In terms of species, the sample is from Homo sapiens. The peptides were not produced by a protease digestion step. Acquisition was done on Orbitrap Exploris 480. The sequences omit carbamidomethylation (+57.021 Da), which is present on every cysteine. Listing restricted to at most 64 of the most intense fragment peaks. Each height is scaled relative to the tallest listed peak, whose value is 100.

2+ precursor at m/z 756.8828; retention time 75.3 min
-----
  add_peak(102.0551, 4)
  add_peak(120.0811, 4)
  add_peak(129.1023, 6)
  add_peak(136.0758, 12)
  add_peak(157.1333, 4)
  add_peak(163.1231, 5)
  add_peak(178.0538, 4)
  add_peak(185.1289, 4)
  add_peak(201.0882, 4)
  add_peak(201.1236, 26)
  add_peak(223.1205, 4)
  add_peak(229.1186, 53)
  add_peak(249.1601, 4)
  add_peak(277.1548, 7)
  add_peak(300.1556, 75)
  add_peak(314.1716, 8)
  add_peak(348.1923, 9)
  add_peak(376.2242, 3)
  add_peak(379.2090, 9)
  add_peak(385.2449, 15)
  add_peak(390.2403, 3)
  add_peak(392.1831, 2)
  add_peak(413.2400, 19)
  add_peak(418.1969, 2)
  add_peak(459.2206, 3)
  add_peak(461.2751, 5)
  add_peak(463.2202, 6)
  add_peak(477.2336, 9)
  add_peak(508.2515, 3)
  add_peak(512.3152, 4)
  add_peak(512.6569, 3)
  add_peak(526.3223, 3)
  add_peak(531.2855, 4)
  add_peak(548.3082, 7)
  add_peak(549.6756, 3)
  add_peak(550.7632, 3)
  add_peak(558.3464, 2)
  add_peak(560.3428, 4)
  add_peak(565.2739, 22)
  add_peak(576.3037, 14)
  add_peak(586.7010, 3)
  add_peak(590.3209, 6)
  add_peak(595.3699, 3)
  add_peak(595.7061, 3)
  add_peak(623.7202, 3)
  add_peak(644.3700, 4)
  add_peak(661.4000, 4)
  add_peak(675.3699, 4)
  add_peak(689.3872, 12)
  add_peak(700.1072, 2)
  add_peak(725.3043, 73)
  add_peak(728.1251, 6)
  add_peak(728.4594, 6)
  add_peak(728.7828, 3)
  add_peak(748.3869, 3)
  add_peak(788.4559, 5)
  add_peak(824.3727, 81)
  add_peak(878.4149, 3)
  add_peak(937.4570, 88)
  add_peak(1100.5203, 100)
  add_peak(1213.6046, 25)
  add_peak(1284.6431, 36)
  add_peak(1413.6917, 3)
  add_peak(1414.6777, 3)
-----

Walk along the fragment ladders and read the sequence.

In neutral form, the 2+ precursor at m/z 756.8828 has a mass of 1511.751 Da.

For the y series, read from the C-terminus and start from water plus a proton (19.018):
y(n) 379.2090: +360.1912 = an open gap
y(n) 508.2515: +129.0425 = E
y(n) 565.2739: +57.0224 = G
y(n) 725.3043: +160.0304 = C(+57.02)
y(n) 824.3727: +99.0684 = V
y(n) 937.4570: +113.0843 = L/I
y(n) 1100.5203: +163.0633 = Y
y(n) 1213.6046: +113.0843 = L/I
y(n) 1284.6431: +71.0385 = A
y(n) 1413.6917: +129.0486 = E
From the last y ion up to MH+: 99.07 = V

b ladder (N-terminus first), start = proton (1.007):
b2 229.1186: +228.1113 = a gap that fits D + L/I, or E + V, or M + P (order open)
b3 300.1556: +71.0370 = A
b4 413.2400: +113.0844 = L/I
b5 576.3037: +163.0637 = Y
b6 689.3872: +113.0835 = L/I
b7 788.4559: +99.0687 = V

Result: VEALYLVCGE[gap 360.1912], incomplete where a mass is shown. Any L could be I.

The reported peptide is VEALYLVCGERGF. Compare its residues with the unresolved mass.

RGF weighs 360.191, for the gap of 360.1912.
Its calculated mass is 1511.744 Da, and the precursor gives 1511.751.

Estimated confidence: 99%
Fragment assignments: 379.21 = y3 +RGF; 508.25 = y4 +E; 565.27 = y5 +G; 725.30 = y6 +C; 824.37 = y7 +V; 937.46 = y8 +L; 1100.52 = y9 +Y; 550.76 = y9^2; 1213.60 = y10 +L; 1284.64 = y11 +A; 1413.69 = y12 +E; 229.12 = b2 +VE; 300.16 = b3 +A; 413.24 = b4 +L; 576.30 = b5 +Y; 689.39 = b6 +L; 788.46 = b7 +V; 201.12 = a2; 385.24 = a4; 548.31 = a5; 157.13 = int. AL-28; 185.13 = int. AL; 201.09 = int. EA; 249.16 = int. LY-28; 277.15 = int. LY; 314.17 = int. EAL; 348.19 = int. ALY; 376.22 = int. YLV; 390.24 = int. LYL; 461.28 = int. ALYL; 477.23 = int. EALY; 102.06 = Imm-E; 120.08 = Imm-F; 136.08 = Imm-Y